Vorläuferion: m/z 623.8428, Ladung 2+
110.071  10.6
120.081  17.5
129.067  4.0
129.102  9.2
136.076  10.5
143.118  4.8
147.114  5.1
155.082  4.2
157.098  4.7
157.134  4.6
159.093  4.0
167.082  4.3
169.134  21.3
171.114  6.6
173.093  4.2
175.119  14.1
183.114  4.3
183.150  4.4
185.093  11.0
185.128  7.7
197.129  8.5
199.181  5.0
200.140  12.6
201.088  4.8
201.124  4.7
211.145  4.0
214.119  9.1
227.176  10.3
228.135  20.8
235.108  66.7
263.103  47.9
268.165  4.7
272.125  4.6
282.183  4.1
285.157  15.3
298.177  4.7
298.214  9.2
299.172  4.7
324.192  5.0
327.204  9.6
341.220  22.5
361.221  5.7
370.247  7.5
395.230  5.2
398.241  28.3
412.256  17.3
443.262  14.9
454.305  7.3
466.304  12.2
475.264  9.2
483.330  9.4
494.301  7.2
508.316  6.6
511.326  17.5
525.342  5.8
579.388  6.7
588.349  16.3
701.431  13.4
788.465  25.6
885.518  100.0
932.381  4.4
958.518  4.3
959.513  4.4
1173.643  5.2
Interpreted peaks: y1 +R at 175.119, y3 +VS at 361.221, y4 +N at 475.264, y5 +L at 588.349, y6 +I at 701.431, y7 +S at 788.465, y8 +P at 885.518, y8^2+ at 443.262, b2 +DF at 263.103, a2 at 235.108, int PS-CO at 157.098, int PS-H2O at 167.082, int VP-CO at 169.134, int SI-H2O at 183.114, int PS at 185.093, int VP at 197.129, int IL-CO at 199.181, int LN-CO at 200.140, int SI at 201.124, int NV at 214.119, int IL at 227.176, int LN at 228.135, int PSI at 298.177, int LNV at 327.204, int ILN at 341.220, imm(F) at 120.081
Candidate: DFVPSILNVSR (99%)
Modified residues: none
Precursor error: -0.6 ppm
Share of listed intensity explained: 63%
Precursor neutral mass: 1245.671 Da

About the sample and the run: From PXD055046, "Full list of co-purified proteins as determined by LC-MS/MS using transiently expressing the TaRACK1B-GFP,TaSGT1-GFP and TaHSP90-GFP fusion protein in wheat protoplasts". Sampled organism(s): Triticum aestivum. Sample conditions: material: protoplasts; genotype: transient expression of TaSGT1-GFP; treatment: bait TaSGT1-GFP; time: 16 h after transfection; extract: immunoprecipitation eluate. Digestion enzyme: trypsin. Fragmented using HCD.